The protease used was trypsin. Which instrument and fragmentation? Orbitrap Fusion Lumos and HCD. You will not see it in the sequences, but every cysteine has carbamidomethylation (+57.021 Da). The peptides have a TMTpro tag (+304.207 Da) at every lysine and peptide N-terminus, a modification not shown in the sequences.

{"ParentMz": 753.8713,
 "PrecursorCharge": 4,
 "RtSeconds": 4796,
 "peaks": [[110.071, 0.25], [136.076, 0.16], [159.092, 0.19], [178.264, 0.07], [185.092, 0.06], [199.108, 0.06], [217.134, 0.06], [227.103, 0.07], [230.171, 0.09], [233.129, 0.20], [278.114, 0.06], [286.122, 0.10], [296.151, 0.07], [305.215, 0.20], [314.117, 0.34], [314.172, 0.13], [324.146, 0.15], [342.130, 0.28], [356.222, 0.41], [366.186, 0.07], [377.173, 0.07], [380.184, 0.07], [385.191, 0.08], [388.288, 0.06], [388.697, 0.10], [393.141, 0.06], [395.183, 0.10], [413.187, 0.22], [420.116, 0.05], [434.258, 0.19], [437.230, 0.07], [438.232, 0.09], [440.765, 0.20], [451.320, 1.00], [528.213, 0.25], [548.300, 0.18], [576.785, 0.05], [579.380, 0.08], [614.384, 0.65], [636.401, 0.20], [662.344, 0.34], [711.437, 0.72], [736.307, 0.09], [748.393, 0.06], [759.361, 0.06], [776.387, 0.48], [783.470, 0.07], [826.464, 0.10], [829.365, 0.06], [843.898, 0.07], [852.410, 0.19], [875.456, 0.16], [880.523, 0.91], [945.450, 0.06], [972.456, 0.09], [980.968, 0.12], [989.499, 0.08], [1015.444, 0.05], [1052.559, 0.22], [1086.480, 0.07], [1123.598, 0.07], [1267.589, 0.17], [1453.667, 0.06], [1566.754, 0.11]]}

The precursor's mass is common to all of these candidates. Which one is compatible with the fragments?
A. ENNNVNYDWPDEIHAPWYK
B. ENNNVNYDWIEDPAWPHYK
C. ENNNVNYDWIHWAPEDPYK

Selected: C, ENNNVNYDWIHWAPEDPYK. b and y ions that find a matching peak: 10 for A, 11 for B and 19 for C.

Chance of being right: 90%
Assignments: 110.071 imm(H); 136.076 imm(Y); 159.092 imm(W); 199.108 int PE-CO; 227.103 int PE; 278.114 int NY; 296.151 int HW-CO; 305.215 cleaved tag; 324.146 int HW; 342.130 int PED; 356.222 y(3)++; 393.141 int NYD; 395.183 int HWA; 434.258 b(1); 437.230 int WIH; 451.320 y(1); 548.300 b(2); 614.384 y(2); 662.344 b(3); 711.437 y(3); 748.393 a(4); 759.361 b(4)-NH3; 776.387 b(4); 826.464 y(4); 843.898 b(11)-NH3++; 852.410 b(11)++; 875.456 b(5); 945.450 b(12)++; 980.968 b(13)++; 989.499 b(6); 1052.559 y(6); 1123.598 y(7); 1267.589 b(8); 1453.667 b(9); 1566.754 b(10)